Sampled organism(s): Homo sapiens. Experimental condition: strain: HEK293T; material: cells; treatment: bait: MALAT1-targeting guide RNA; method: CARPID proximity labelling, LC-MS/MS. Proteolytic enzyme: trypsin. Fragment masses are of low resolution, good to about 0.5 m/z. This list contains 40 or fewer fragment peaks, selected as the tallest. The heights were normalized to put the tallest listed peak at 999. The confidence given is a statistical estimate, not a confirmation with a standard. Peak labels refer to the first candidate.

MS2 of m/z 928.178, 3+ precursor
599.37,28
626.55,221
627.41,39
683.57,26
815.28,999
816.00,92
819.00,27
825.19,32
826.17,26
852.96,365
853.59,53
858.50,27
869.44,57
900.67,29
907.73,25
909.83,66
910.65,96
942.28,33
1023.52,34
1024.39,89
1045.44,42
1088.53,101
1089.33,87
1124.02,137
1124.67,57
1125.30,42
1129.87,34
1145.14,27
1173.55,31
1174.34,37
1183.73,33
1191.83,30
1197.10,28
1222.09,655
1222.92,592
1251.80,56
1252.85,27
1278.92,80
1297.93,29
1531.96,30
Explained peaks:
- 1251.80: y(11)
- 626.55: y(11) 2+
- 1024.39: y(18) 2+
- 1088.53: y(19) 2+ +E
- 1124.02: y(20) 2+ +A
- 1222.09: y(22) 2+ +PV
- 1278.92: y(23) 2+ +L
- 852.96: y(23) 3+
- 1531.96: b(14)
- 1145.14: b(21)-H2O 2+
- 815.28: b(15) 2+ or y(22) 3+
- 1252.85: y(11) 13C
Candidate: LLLPVAEYFSGVQ[Deamidated]LPPHLSPFVTEK (confidence 60%)